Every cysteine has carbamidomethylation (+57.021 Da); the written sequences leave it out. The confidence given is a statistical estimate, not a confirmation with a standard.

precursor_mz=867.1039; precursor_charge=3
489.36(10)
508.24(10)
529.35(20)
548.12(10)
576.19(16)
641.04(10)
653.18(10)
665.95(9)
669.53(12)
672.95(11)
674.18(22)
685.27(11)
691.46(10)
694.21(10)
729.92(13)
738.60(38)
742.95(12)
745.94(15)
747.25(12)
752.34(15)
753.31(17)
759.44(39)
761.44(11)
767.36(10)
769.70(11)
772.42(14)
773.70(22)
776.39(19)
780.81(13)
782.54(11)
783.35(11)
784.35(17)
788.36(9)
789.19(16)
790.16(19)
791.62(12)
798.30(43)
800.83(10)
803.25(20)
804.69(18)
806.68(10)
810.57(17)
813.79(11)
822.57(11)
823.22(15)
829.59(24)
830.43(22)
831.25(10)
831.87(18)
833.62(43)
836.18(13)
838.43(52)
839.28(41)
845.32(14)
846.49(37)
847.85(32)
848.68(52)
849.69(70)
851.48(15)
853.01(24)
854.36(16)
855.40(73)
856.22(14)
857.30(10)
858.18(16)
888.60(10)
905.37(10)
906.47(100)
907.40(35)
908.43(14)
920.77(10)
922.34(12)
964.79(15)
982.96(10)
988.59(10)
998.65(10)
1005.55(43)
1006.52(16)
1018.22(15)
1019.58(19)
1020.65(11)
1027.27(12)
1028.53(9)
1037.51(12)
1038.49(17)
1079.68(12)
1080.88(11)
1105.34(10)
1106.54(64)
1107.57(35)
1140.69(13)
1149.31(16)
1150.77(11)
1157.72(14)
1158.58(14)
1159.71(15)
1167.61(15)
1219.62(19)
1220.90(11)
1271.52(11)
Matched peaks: y5 529.35; y7 759.44; y8 906.47; y9 1005.55; y10 1106.54; y11 1219.62; b7 851.48; b9 1037.51; b15++ 798.30; b16++ 847.85; b20++ 1079.68; b9-H2O 1019.58; b14-H2O++ 738.60; y8 M+1 907.40; y9 M+1 1006.52; b9-H2O M+1 1020.65; y10 M+1 1107.57
Top hit: EHPFVLQSVGGQTLTVFTESSSDK(+6.02) (prob. 99%)
Elemental formula: C108[13C]6H177N29O40; Monoisotopic mass: 2598.2909 Da; Share of listed intensity explained: 29%; Cleavages seen: 9 of 23; Residues the ladder does not order: E1-Q7, S8-V9, G10-T13, T18-E19, S21-K24

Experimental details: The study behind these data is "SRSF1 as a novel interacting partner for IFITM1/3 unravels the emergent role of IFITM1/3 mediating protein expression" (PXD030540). The sample was obtained from Homo sapiens. Recorded for this sample: strain: SiHa; material: cell lysate streptavidin pull-down eluate; time: 24 h after transfection; extract: streptavidin affinity purification; silac mix: SBP-IFITM1 pull-down vs SBP-empty vector pull-down. Proteins were cut into peptides with trypsin. Spectra were recorded on LTQ Orbitrap Elite using CID fragmentation. Low-resolution MS/MS; allow 0.5 m/z on fragment masses.